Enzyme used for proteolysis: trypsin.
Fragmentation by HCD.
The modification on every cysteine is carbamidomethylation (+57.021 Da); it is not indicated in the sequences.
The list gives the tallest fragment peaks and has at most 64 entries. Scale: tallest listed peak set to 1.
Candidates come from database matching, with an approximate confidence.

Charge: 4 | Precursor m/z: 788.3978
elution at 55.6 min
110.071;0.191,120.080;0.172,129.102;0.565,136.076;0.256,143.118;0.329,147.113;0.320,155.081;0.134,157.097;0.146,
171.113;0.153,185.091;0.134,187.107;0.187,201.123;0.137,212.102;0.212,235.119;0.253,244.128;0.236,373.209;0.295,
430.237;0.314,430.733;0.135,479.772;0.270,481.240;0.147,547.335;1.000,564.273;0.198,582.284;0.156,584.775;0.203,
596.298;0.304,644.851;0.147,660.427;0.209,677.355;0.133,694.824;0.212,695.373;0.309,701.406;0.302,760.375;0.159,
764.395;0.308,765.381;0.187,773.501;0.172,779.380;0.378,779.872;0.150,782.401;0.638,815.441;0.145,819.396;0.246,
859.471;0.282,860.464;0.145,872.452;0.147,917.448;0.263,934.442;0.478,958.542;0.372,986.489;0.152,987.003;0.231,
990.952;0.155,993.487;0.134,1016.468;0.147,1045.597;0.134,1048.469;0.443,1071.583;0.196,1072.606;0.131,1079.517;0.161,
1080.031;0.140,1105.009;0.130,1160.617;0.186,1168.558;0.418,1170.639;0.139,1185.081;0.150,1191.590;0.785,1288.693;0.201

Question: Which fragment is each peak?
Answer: 120.080 (Imm-F); 129.102 (y1-H2O); 147.113 (y1); 155.081 (b2); 430.237 (y11³⁺); 481.240 (b5); 547.335 (y4); 564.273 (b6-H2O); 582.284 (b6); 644.851 (y11²⁺); 660.427 (y5); 677.355 (b7-H2O); 695.373 (b7); 701.406 (y12²⁺); 764.395 (b8-H2O); 765.381 (b8-NH3); 773.501 (y6); 782.401 (b8); 815.441 (y14²⁺); 819.396 (y22³⁺); 993.487 (b10); 1045.597 (y9); 1185.081 (y21²⁺); 1288.693 (y11)

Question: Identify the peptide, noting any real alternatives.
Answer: PGPTQTLSPNGENNNDIIQDNGTIIPFRK (prob. 99%)